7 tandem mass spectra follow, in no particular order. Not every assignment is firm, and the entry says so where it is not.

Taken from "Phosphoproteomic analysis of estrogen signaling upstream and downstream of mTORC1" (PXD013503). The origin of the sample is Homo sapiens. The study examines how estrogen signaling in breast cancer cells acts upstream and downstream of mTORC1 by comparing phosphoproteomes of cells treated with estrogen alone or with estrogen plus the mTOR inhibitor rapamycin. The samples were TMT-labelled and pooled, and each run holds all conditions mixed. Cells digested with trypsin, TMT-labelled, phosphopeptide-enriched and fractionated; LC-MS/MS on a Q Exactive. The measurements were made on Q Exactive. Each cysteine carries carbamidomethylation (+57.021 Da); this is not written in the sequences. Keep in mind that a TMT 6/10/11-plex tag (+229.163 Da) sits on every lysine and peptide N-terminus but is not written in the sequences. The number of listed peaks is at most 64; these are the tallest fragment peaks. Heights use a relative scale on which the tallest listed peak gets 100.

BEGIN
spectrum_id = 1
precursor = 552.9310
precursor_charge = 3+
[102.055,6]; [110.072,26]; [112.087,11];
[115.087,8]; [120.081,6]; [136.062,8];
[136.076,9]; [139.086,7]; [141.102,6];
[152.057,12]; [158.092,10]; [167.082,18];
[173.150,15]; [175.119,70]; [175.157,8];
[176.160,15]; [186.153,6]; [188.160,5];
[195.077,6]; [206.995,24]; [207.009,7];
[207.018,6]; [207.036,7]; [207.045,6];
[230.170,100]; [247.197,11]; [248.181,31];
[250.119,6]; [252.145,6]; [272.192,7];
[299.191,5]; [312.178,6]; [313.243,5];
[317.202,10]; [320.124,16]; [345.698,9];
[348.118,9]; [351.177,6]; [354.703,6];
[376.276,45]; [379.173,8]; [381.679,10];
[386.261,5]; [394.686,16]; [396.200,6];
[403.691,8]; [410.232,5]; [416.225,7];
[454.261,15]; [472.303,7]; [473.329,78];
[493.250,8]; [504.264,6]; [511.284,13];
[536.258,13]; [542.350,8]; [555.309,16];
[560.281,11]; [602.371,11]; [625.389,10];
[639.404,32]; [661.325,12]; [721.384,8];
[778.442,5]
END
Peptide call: SHTPS(ph)PTS(ph)PK [0.80]; or SHTPSPT(ph)S(ph)PK [0.15]
Source protein: Adenylyl cyclase-associated protein 2 (CAP2, P40123) | Taxon: Homo sapiens
Labelled peaks for the first candidate: tag ion = 230.170 | y2 = 473.329 | y1 = 376.276 | H immonium = 110.072 | b3 = 555.309 | b2 = 454.261 | b1 = 317.202 | y3-98 = 542.350 | b5-98 = 721.384

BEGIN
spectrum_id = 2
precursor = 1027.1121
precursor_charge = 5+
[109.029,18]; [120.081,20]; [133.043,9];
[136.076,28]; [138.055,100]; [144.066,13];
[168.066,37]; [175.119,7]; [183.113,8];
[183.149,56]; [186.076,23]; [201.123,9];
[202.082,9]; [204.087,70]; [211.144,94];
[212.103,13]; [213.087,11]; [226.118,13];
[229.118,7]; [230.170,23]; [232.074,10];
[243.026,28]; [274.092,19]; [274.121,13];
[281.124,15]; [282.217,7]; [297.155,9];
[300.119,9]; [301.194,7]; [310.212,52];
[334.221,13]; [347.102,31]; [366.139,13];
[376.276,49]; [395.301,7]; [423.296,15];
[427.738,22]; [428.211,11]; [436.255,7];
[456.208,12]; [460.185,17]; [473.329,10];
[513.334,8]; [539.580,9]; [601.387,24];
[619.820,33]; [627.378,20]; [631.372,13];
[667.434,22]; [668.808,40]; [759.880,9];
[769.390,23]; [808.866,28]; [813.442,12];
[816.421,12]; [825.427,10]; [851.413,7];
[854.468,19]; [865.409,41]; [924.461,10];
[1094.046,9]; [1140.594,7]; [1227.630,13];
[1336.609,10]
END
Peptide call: unassigned

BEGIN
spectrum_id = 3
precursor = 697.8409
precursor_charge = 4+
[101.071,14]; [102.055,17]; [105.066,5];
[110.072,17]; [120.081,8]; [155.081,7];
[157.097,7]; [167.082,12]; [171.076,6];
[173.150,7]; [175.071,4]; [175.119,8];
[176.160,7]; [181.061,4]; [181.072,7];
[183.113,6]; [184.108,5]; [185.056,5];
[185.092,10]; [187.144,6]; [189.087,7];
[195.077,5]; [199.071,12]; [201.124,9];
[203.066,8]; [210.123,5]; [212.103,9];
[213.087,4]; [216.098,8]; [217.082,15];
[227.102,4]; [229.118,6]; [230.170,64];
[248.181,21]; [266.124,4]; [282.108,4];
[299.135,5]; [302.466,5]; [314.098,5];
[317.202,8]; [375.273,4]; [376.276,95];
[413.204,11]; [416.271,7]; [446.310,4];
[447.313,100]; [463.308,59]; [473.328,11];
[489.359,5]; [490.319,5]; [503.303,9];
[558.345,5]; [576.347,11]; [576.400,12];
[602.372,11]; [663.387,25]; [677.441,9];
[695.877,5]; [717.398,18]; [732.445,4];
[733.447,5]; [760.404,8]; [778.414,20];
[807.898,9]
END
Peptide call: no confident match

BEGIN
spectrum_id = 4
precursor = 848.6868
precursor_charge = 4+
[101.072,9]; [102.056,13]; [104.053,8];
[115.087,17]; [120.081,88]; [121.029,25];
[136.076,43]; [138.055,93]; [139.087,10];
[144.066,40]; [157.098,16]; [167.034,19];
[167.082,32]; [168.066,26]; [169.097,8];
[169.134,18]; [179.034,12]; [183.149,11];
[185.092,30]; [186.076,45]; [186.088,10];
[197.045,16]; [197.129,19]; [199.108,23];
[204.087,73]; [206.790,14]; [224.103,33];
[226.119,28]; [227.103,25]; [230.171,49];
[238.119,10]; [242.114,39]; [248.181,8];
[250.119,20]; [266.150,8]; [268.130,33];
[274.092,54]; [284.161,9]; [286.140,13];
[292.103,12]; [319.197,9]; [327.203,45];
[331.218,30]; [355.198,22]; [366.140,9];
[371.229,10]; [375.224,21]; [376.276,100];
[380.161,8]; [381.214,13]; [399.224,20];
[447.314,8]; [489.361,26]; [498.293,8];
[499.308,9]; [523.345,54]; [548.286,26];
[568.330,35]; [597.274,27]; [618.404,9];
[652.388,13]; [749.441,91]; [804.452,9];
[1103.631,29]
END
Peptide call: unknown

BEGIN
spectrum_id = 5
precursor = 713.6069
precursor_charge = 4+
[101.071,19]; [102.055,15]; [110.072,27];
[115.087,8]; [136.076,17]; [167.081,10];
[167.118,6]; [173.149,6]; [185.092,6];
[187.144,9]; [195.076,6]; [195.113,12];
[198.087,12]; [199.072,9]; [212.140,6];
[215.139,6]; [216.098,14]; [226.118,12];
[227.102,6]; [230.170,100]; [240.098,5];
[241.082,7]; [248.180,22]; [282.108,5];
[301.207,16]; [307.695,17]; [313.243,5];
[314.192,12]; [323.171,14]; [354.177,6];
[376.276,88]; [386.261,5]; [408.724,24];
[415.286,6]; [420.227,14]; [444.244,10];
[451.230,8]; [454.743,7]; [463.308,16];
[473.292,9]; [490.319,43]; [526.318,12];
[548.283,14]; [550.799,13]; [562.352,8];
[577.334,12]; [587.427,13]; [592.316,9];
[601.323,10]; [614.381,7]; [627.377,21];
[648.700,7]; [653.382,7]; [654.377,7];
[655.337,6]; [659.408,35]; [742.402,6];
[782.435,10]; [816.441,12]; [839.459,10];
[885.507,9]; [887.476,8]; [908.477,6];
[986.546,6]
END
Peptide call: unknown

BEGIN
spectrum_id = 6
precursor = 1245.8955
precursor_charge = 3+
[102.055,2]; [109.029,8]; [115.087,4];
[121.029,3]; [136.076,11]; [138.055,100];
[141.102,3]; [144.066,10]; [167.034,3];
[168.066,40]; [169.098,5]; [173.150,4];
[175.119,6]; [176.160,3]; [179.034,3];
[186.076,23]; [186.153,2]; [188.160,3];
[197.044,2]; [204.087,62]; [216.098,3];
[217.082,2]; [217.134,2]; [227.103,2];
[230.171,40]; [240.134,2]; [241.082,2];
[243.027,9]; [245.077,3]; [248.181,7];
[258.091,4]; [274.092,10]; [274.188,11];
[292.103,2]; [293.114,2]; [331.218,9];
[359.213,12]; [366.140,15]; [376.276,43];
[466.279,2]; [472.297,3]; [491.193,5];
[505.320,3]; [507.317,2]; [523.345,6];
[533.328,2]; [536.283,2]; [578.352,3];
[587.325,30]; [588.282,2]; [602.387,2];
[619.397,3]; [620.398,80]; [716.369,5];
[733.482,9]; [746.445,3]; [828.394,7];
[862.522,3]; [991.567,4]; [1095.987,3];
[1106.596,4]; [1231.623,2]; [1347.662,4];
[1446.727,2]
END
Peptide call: ELDEGRYGVYEDENYEVGS(ph)DDEEIPFK as its M+1 isotope [0.98]
Share of listed intensity explained: 42% | Bonds covered: 13 of 26 | Source protein: E3 ubiquitin-protein ligase RNF113A (RNF113A, O15541) | Taxon: Homo sapiens
Labelled peaks: y3 = 620.398 | y1 = 376.276 | tag ion = 230.171 | b3 = 587.325 | b1 = 359.213 | Y immonium = 136.076 | y4 = 733.482 | a1 = 331.218 | b12^2+ = 828.394 | y2 = 523.345 | b4 = 716.369 | y6 = 991.567 | y10-98 = 1347.662 | y7 = 1106.596 | b2 = 472.297 | b16^2+ = 1095.987 | y5 = 862.522 | y3-18 = 602.387 | E immonium = 102.055 | b9-17 = 1231.623 | y11-98 = 1446.727

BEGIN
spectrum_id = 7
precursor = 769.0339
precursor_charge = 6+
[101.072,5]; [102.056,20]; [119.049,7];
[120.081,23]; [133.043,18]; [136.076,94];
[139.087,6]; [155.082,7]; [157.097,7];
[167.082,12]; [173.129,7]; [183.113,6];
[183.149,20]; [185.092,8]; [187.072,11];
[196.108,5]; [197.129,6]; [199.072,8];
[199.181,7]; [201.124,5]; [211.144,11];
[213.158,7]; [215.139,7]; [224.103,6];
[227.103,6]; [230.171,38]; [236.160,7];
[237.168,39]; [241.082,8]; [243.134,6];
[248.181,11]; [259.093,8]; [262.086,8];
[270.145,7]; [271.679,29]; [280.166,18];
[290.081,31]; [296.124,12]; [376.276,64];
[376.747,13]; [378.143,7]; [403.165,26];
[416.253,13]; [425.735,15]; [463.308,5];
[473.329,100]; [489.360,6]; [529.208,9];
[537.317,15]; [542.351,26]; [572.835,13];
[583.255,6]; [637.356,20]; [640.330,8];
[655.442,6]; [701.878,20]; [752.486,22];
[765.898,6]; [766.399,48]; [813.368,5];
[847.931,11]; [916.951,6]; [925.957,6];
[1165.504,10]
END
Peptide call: unidentified